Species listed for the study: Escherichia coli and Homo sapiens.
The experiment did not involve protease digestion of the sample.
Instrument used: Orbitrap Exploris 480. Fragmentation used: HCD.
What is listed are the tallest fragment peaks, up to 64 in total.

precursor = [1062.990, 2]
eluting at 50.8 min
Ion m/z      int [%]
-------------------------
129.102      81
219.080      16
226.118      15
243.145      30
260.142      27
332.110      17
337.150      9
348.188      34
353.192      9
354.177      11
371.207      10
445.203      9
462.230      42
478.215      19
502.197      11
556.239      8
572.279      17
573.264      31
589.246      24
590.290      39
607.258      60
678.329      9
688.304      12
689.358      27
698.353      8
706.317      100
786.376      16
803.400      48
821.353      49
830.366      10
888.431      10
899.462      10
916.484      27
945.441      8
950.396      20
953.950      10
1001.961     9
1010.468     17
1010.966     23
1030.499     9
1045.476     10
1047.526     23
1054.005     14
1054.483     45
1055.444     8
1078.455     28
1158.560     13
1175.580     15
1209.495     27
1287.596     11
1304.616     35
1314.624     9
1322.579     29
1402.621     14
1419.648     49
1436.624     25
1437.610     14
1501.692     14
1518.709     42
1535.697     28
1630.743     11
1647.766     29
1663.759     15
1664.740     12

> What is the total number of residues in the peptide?
18 residues.

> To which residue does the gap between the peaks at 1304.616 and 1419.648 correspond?
The two peaks differ by 115.032; this matches aspartate (D), residue mass 115.027.

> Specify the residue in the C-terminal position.
S = serine.

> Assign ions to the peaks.
219.080 [b2]; 243.145 [int. NK]; 260.142 [int. MK]; 332.110 [b3-H2O]; 348.188 [y3]; 445.203 [y4-NH3]; 462.230 [y4]; 478.215 [b4]; 572.279 [y5-H2O]; 573.264 [y5-NH3]; 589.246 [b5-H2O]; 590.290 [y5]; 607.258 [b5]; 689.358 [y6]; 786.376 [y7-NH3]; 803.400 [y7]; 821.353 [b7]; 888.431 [y15²⁺]; 899.462 [y8-NH3]; 916.484 [y8]; 945.441 [y16-NH3²⁺]; 950.396 [b8]; 953.950 [y16²⁺]; 1001.961 [b17-NH3²⁺]; 1010.468 [b17²⁺]; 1010.966 [b17²⁺ M+1]; 1030.499 [y9-NH3]; 1047.526 [y9]; 1054.483 [p-NH3²⁺]; 1078.455 [b9]; 1158.560 [y10-NH3]; 1175.580 [y10]; 1209.495 [b10]; 1287.596 [y11-NH3]; 1304.616 [y11]; 1322.579 [b11]; 1402.621 [y12-NH3]; 1419.648 [y12]; 1436.624 [b12]; 1501.692 [y13-NH3]; 1518.709 [y13]; 1535.697 [b13]; 1630.743 [y14-NH3]; 1647.766 [y14]; 1663.759 [b14]

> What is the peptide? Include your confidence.
MSMKEVDEQMLNVQNKNS
Confidence: high, 99%

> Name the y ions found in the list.
y3, y4, y5, y6, y7, y8, y9, y10, y11, y12, y13, y14, y15 and y16.

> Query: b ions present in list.
b2, b4, b5, b7, b8, b9, b10, b11, b12, b13, b14 and b17.